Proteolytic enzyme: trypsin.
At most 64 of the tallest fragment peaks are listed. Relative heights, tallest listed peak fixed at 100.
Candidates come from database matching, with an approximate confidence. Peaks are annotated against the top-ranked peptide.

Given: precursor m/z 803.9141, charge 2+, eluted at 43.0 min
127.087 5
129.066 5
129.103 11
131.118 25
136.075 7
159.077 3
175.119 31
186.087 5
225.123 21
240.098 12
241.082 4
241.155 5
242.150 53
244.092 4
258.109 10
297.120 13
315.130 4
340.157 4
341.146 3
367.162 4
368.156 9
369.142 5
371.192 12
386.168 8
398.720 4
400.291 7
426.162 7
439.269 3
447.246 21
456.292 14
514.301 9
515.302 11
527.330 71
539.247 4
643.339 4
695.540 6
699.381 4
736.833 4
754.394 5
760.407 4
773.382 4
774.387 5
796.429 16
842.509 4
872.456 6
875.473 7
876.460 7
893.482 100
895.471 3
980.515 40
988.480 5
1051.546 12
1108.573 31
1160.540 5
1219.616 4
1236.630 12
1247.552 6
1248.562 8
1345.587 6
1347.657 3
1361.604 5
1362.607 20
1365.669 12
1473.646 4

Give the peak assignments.
175.119 is y1, 456.292 is y4, 527.330 is y5, 699.381 is y7, 796.429 is y8, 398.720 is y8(2+), 893.482 is y9, 447.246 is y9(2+), 980.515 is y10, 1051.546 is y11, 1108.573 is y12, 1236.630 is y13, 1365.669 is y14, 242.150 is b2, 371.192 is b3, 439.269 is y4-NH3, 875.473 is y9-H2O, 876.460 is y9-NH3, 1219.616 is y13-NH3, 1347.657 is y14-H2O, 225.123 is b2-NH3, 539.247 is b5-NH3, 129.066 is GA internal, 159.077 is AS internal, 186.087 is QG internal, 240.098 is QE-H2O internal, 244.092 is GDA internal, 258.109 is QE internal, 297.120 is EQG-H2O internal, 315.130 is EQG internal, 341.146 is PGDA internal, 367.162 is PPGD internal, 368.156 is QEQ-H2O internal, 386.168 is QEQ internal

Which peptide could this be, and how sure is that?
LQEQGASPPGDAPLAR
Confidence: near certain
Could also be: n/a

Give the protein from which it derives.
Histone deacetylase interacting domain-containing protein (PTSG_10955, F2USA2, Salpingoeca rosetta), residues 976 to 991.

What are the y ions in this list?
y1, y4, y5, y7, y8, y9, y10, y11, y12, y13 and y14.

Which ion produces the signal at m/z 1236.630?
You are looking at y13 at m/z 1236.630, which corresponds to the last 13 residues (QGASPPGDAPLAR), charge 1+.